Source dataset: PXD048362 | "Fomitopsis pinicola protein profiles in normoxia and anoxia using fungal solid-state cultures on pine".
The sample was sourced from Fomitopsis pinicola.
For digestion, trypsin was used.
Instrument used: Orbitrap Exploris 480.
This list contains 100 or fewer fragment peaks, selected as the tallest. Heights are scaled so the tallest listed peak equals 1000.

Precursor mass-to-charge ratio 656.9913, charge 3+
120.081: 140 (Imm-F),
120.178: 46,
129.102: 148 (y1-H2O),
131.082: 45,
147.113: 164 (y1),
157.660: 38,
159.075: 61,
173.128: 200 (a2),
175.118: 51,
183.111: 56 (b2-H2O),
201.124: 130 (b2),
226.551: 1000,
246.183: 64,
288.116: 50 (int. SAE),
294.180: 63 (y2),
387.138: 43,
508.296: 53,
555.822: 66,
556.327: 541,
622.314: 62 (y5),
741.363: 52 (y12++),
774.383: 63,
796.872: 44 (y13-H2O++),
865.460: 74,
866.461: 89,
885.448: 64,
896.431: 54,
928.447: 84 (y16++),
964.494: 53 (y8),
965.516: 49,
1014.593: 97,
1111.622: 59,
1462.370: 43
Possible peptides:
  LSSAEIEQM[Oxidation]VKDAEQFK: probable, 90%
PTMs: oxidation on M9; Formula: C84H137N21O31S; Monoisotopic mass: 1967.9510 Da